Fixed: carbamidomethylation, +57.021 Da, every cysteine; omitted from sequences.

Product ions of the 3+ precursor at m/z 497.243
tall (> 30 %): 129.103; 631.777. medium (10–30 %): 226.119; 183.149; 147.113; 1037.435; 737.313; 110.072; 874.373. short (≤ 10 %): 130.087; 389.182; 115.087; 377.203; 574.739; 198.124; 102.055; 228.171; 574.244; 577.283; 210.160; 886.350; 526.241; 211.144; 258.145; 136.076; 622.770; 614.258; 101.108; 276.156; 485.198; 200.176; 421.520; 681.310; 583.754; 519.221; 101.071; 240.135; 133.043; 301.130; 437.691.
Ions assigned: 147.113 y1 | 276.156 y2 | 377.203 y3 | 577.283 y5 | 737.313 y6 | 874.373 y7 | 437.691 y7²⁺ | 1037.435 y8 | 519.221 y8²⁺ | 631.777 y10²⁺ | 421.520 y10³⁺ | 681.310 y11²⁺ | 228.171 b2 | 129.103 y1-H2O | 130.087 y1-NH3 | 258.145 y2-H2O | 574.244 y9-H2O²⁺ | 574.739 y9-NH3²⁺ | 622.770 y10-H2O²⁺ | 210.160 b2-H2O | 211.144 b2-NH3 | 101.108 a1 | 200.176 a2 | 198.124 internal-PQ-CO | 226.119 internal-PQ | 301.130 internal-YH | 389.182 internal-PQY | 526.241 internal-PQYH | 101.071 imm(Q) | 102.055 imm(E) | 110.072 imm(H) | 133.043 imm(C(cam)) | 136.076 imm(Y)
ID: KVPQYHCAETEK
Estimated confidence: 0.99
Mods: only the fixed ones
Formula: C64H100N18O21S
Share of listed intensity explained: 89%
Bond coverage: 9 of 11
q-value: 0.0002
Residues whose order the peaks leave open: P3-Q4, A8-E9

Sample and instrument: Material from Actinia fragacea was analysed. Conditions of this sample: extract: SDT buffer protein extract, trypsin digest. The proteins underwent trypsin digestion. Fragmentation was carried out by HCD, with Q Exactive HF as the instrument.